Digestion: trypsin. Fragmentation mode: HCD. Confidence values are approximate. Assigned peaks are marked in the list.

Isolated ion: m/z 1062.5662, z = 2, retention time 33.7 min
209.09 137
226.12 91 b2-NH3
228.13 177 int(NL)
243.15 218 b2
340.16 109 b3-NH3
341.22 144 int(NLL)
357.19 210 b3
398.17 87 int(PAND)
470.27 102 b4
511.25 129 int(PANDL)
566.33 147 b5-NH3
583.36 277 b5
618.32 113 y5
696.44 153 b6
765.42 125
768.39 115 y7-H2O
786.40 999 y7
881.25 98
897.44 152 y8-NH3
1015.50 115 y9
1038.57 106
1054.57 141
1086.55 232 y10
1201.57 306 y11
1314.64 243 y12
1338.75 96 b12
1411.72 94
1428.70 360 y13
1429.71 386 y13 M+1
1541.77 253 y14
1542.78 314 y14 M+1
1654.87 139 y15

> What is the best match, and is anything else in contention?
NKNLLINLDATQPANDLEK
P(correct): 0.99

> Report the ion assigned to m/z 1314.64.
The ion y12 accounts for m/z 1314.64: the last 12 residues (LDATQPANDLEK), charge 1+.

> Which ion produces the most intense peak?
The peak at m/z 786.40 comes from y7, that is, the last 7 residues (PANDLEK), charge 1+.